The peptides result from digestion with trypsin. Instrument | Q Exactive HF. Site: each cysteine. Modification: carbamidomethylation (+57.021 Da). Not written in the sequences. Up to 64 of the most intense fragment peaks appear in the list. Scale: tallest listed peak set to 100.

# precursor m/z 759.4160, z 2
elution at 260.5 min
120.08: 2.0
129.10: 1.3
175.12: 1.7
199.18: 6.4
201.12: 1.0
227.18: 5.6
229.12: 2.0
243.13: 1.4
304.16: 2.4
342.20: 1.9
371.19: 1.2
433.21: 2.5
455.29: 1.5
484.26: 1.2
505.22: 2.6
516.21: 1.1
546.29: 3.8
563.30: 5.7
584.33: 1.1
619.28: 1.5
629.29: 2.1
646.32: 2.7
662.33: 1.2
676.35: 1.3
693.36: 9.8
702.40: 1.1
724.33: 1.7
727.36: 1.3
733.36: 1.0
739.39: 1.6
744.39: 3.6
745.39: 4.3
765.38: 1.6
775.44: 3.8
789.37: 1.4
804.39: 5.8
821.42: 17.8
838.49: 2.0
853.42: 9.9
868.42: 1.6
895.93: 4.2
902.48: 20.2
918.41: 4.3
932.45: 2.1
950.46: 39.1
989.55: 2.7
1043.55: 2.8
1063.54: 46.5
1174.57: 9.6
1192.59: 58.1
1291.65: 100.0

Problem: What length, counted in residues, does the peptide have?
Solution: Residue count: 12.

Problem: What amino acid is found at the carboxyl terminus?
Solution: R = arginine.

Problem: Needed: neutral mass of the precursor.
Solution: Evaluating 2 × (m/z − 1.00728) gives 1516.817 Da.

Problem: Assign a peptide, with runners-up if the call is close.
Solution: IIVELEQFLEER - 99%

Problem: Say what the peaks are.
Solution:
- 1291.65: y10
- 1192.59: y9
- 1063.54: y8
- 950.46: y7
- 821.42: y6
- 693.36: y5
- 1174.57: y9-H2O
- 199.18: a2
- 804.39: y6-NH3
- 227.18: b2
- 546.29: y4
- 433.21: y3
- 304.16: y2
- 932.45: y7-H2O
- 120.08: imm(F)
- 229.12: internal VE
- 342.20: internal IVE
- 175.12: y1
- 455.29: b4
- 243.13: internal EL
- 371.19: internal LEQ
- 201.12: internal VE-CO